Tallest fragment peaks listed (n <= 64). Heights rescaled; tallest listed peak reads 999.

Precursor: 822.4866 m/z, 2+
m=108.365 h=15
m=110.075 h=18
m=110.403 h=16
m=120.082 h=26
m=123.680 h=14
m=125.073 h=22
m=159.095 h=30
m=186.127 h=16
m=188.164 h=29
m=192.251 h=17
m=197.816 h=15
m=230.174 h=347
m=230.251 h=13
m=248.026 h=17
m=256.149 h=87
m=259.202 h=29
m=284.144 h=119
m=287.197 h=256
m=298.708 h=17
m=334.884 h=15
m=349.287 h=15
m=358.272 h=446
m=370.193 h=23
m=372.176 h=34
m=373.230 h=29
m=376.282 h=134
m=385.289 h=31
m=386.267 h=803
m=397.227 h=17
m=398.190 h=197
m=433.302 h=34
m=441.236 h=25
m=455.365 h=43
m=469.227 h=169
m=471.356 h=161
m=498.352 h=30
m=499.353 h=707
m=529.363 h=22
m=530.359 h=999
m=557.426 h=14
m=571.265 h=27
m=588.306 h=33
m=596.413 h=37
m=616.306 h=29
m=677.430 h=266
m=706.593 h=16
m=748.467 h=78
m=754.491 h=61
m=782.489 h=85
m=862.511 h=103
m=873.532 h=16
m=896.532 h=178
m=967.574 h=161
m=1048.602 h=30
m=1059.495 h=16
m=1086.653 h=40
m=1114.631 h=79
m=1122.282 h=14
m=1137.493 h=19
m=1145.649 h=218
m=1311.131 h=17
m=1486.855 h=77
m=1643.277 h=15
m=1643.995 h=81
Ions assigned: 376.282 y1 +K(tmt); 433.302 y2 +G; 530.359 y3 +P; 677.430 y4 +F; 748.467 y5 +A; 862.511 y6 +N; 1048.602 y7 +W; 1145.649 y8 +P; 287.197 b1 +(tmt)-G; 386.267 b2 +V; 499.353 b3 +L; 596.413 b4 +P; 782.489 b5 +W; 896.532 b6 +N; 967.574 b7 +A; 259.202 a1; 358.272 a2; 471.356 a3; 754.491 a5; 1643.995 precursor; 256.149 internal PW-CO; 284.144 internal PW; 372.176 internal WNA; 398.190 internal PWN; 469.227 internal PWNA; 120.082 F immonium; 159.095 W immonium; 230.174 intact tag
Proposed peptide: (tmt)-GVLPWNAFPGK(tmt), probability 0.99
Mods: a TMT 6/10/11-plex tag on the N-terminus and a TMT 6/10/11-plex tag on K11; Chemical formula: C74[13C]8H124N16[15N]2O17; Theoretical neutral mass: 1642.9601 Da; Mass error: -0.9 ppm; Share of listed intensity explained: 87%; Bond coverage: 10 of 10; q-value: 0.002

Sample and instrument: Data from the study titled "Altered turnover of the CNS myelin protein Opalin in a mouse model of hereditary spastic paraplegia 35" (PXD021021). The sample material stems from Mus musculus. Recorded for this sample: material: brain myelin; mixed conditions: wild type and FA2H knockout at 6, 13 and 17 months. Protein digestion was performed with trypsin. The experiment used LTQ Orbitrap Velos as its mass spectrometer. Processing: isotope clusters collapsed and converted to charge 1; other peaks left as measured.